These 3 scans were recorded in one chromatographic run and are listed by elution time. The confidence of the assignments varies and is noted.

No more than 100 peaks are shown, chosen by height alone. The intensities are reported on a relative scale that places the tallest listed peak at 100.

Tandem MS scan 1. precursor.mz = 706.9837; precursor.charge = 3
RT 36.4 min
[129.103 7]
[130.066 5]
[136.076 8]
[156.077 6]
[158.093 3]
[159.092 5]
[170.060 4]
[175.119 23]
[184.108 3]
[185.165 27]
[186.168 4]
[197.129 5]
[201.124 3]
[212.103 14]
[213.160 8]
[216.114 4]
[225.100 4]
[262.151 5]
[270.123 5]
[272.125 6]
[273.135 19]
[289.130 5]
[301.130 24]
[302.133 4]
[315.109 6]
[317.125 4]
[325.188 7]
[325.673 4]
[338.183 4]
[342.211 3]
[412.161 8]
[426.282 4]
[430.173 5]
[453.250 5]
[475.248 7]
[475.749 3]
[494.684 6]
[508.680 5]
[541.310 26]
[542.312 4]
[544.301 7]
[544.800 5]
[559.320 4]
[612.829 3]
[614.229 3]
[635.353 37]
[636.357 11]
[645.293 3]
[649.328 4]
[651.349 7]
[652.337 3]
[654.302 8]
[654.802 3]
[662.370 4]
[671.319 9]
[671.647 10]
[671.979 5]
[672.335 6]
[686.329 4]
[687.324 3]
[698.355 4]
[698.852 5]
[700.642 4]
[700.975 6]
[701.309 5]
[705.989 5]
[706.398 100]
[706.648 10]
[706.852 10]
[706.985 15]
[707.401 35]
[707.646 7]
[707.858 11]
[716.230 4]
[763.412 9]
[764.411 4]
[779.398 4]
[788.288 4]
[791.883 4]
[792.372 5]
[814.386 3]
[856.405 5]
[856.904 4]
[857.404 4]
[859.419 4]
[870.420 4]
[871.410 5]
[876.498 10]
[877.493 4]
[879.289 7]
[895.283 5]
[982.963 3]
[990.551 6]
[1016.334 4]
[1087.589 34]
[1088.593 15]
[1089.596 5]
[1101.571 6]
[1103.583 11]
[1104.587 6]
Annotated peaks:
ion	m/z
y1	175.119
y2	262.151
y5	635.353
y6	763.412
y7	876.498
y8	990.551
y9	1087.589
y9 2+	544.301
b2	301.130
b3	430.173
b7	879.289
y1-NH3	158.093
b3-H2O	412.161
a2	273.135
p-H2O 3+	700.975
p 3+	706.985
int(PNL)	325.188
int(PNLQ)	453.250
imm(Y)	136.076
b2 isotope	302.133
y9 2+ isotope	544.800
y5 isotope	636.357
p-H2O 3+ isotope	701.309
y6 isotope	764.411
y9 isotope	1088.593
y9 2nd isotope	1089.596
Interpretation: HYEC(+57.02)SSDH(+15.99)PNLQPYLSR [0.40]; alternatively HYEC(+57.02)SSDHP(+15.99)NLQPYLSR [0.20]
Observed mass: 2117.929 Da

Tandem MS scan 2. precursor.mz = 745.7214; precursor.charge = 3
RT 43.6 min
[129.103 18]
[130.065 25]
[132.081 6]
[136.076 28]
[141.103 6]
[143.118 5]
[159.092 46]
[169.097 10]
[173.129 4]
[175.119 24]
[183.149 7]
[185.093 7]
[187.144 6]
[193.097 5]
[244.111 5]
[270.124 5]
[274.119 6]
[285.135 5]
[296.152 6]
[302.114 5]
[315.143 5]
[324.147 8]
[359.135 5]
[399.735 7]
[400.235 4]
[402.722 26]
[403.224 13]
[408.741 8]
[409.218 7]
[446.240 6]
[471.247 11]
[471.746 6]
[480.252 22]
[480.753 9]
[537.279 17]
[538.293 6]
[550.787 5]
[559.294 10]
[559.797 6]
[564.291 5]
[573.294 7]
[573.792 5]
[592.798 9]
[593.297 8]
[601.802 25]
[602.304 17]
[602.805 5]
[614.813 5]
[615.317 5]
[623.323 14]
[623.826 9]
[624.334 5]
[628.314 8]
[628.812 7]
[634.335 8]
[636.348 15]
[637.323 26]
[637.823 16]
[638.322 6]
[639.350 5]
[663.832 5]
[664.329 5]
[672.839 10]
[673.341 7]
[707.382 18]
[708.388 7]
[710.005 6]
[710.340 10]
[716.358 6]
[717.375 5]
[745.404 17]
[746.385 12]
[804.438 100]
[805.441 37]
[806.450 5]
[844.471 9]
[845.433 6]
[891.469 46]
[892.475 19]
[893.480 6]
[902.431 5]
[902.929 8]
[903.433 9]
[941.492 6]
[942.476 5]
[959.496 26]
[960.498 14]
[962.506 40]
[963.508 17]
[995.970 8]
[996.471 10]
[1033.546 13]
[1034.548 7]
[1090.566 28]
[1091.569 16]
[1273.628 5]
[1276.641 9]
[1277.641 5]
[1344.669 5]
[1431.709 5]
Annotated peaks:
ion	m/z
y1	175.119
y3	409.218
y4	537.279
y5	636.348
y6	707.382
y7	804.438
y7 2+	402.722
y8	891.469
y8 2+	446.240
y9	962.506
y10	1033.546
y11	1090.566
y12	1276.641
b4	634.335
b6	844.471
b7	959.496
b7 2+	480.252
b8 2+	573.294
b9 2+	601.802
b10	1273.628
b10 2+	637.323
b11	1344.669
b11 2+	672.839
b12	1431.709
b12 2+	716.358
b7-H2O	941.492
b7-NH3	942.476
b7-H2O 2+	471.247
b8-H2O 2+	564.291
b9-H2O 2+	592.798
b10-H2O 2+	628.314
b11-H2O 2+	663.832
b11-NH3 2+	664.329
int(PA-CO)	141.103
int(PA)	169.097
int(SP)	185.093
int(WG)	244.111
int(DW-CO)	274.119
int(DW)	302.114
int(DWG)	359.135
imm(Y)	136.076
imm(W)	159.092
y7 2+ isotope	403.224
b7-H2O 2+ isotope	471.746
b7 2+ isotope	480.753
b8 2+ isotope	573.792
b9-H2O 2+ isotope	593.297
b9 2+ isotope	602.304
b9 2+ 2nd isotope	602.805
b10-H2O 2+ isotope	628.812
b10 2+ isotope	637.823
b10 2+ 2nd isotope	638.322
b11 2+ isotope	673.341
y6 isotope	708.388
y7 isotope	805.441
y7 2nd isotope	806.450
y8 isotope	892.475
y8 2nd isotope	893.480
b7 isotope	960.498
y9 isotope	963.508
y10 isotope	1034.548
y11 isotope	1091.569
y12 isotope	1277.641
Interpretation: EYRK(+57.02)PIDWGAASPAVQSFR [0.40]; alternatively (+57.02)-EYRKPIDWGAASPAVQSFR [0.20]; alternatively E(+57.02)YRKPIDWGAASPAVQSFR [0.10]
Observed mass: 2234.142 Da

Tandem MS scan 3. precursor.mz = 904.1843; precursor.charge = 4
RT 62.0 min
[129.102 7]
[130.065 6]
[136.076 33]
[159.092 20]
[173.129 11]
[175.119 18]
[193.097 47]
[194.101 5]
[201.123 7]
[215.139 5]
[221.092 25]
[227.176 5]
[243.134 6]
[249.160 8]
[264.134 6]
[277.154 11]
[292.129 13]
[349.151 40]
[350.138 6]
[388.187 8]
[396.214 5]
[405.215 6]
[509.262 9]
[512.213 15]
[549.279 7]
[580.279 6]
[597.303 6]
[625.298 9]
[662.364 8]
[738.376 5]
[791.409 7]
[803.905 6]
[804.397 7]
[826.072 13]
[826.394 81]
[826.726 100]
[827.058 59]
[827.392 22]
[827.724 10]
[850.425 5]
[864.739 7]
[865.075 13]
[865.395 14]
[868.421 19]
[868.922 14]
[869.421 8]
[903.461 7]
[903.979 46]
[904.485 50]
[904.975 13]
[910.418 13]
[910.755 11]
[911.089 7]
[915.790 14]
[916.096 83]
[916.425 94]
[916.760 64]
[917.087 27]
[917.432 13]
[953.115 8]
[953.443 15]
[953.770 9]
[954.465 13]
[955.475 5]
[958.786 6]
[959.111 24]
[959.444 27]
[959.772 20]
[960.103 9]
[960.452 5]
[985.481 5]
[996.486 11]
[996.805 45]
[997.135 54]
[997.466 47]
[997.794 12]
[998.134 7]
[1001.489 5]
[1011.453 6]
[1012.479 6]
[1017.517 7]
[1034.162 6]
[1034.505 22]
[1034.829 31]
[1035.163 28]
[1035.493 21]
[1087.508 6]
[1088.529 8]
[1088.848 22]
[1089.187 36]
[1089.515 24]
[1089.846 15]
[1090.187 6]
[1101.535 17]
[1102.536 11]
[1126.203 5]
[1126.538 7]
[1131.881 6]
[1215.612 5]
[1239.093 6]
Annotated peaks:
ion	m/z
y1	175.119
y20 3+	865.075
y27 3+	1131.881
b2	221.092
b3	349.151
b4	512.213
b5	625.298
b6	738.376
a2	193.097
a5	597.303
int(QYL)	405.215
imm(Y)	136.076
imm(W)	159.092
a2 isotope	194.101
Interpretation: GYQYLLEPGDFRHW(+3.99)NEWGAFQPQMQSLRR [0.15]; alternatively GYQYLLEPGDFRHWNEW(+3.99)GAFQPQMQSLRR [0.15]
Observed mass: 3612.708 Da

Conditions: The origin of the sample is Homo sapiens. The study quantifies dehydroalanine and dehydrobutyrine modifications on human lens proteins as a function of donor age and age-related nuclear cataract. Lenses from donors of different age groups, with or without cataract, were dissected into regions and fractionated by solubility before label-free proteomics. Recorded for this sample: material: lens fiber cells; extract: urea-insoluble fraction; lens region: outer nucleus. The protein sample was treated with trypsin for digestion. Instrument = Q Exactive; fragmentation = HCD.